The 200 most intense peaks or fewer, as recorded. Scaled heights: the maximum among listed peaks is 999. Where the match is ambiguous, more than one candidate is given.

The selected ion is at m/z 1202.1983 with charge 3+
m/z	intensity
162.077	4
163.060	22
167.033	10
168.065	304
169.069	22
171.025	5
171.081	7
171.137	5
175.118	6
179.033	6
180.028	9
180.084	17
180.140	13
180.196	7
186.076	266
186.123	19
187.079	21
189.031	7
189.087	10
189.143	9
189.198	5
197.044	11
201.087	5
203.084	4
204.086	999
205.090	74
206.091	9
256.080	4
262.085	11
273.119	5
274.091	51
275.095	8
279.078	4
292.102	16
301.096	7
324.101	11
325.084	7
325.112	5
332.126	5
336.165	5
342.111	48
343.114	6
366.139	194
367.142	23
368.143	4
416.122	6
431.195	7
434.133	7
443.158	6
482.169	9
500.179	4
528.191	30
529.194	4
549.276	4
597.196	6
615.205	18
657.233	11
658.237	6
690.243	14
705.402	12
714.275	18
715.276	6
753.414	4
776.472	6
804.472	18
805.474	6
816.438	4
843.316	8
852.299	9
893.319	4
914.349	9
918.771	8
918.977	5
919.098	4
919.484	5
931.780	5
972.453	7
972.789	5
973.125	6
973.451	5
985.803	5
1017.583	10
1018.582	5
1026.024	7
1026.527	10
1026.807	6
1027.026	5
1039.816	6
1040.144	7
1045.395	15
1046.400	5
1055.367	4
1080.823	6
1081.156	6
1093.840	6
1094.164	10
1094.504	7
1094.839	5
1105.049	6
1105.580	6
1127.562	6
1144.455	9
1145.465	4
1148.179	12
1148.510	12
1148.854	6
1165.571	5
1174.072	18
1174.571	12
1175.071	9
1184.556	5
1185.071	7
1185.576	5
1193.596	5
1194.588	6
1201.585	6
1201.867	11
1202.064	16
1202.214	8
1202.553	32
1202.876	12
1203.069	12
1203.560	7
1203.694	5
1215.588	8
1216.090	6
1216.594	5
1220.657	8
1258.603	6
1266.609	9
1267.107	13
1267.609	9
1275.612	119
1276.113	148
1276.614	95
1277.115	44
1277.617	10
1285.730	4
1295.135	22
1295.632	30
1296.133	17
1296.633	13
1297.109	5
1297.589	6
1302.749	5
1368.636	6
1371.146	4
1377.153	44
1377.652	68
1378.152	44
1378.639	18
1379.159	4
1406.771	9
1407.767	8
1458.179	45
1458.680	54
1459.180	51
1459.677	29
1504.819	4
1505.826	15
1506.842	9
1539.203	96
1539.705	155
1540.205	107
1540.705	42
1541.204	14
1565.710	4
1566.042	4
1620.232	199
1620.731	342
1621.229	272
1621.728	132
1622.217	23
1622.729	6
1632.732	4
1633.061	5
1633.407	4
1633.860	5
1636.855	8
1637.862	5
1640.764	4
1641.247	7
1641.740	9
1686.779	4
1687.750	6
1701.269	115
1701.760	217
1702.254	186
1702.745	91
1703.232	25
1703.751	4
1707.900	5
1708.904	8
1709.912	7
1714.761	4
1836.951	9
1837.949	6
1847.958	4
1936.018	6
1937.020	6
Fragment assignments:
| m/z | ion |
|---|---|
| 342.111 | y2 |
| 615.205 | y5 |
| 714.275 | y6 |
| 1045.395 | y9 |
| 705.402 | b7 |
| 804.472 | b8 |
| 324.101 | y2-H2O |
| 482.169 | y4-H2O |
| 776.472 | a8 |
| 168.065 | HexNAc-2H2O |
| 186.076 | HexNAc-H2O |
| 204.086 | HexNAc |
| 366.139 | HexHexNAc |
| 528.191 | Hex2HexNAc |
| 1174.072 | Y0++ |
| 1275.612 | Y1++ |
| 1377.153 | Y2++ |
| 1458.179 | Y3++ |
| 1539.203 | Y4++ |
| 1620.232 | Y5++ |
| 186.123 | int(GK) |
| 201.087 | int(AE) |
| 203.084 | int(MA) |
| 262.085 | int(TC[+57.0215]) |
| 332.126 | int(MAE) |
| 336.165 | int(PTH) |
| 431.195 | int(VMAE) |
| 434.133 | int(DGTC[+57.0215]) |
| 549.276 | int(PTHVN) |
| 169.069 | HexNAc-2H2O isotope |
| 187.079 | HexNAc-H2O isotope |
| 205.090 | HexNAc isotope |
| 206.091 | HexNAc 2nd isotope |
| 343.114 | y2 isotope |
| 367.142 | HexHexNAc isotope |
| 368.143 | HexHexNAc 2nd isotope |
| 529.194 | Hex2HexNAc isotope |
| 715.276 | y6 isotope |
| 805.474 | b8 isotope |
| 1046.400 | y9 isotope |
| 1174.571 | Y0++ isotope |
| 1175.071 | Y0++ 2nd isotope |
| 1276.113 | Y1++ isotope |
| 1276.614 | Y1++ 2nd isotope |
| 1277.115 | Y1++ 3rd isotope |
| 1377.652 | Y2++ isotope |
| 1378.152 | Y2++ 2nd isotope |
| 1458.680 | Y3++ isotope |
| 1459.180 | Y3++ 2nd isotope |
| 1459.677 | Y3++ 3rd isotope |
| 1539.705 | Y4++ isotope |
| 1540.205 | Y4++ 2nd isotope |
| 1540.705 | Y4++ 3rd isotope |
| 1620.731 | Y5++ isotope |
| 1621.229 | Y5++ 2nd isotope |
| 1621.728 | Y5++ 3rd isotope |
Call: LAGKPTHVNVSVVMAEVDGTC[+57.0215]Y carrying about 1257 Da of N-glycan of unsettled composition
Match confidence: 90%

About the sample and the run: Proteins were proteolysed with trypsin. Peptides were fragmented with HCD.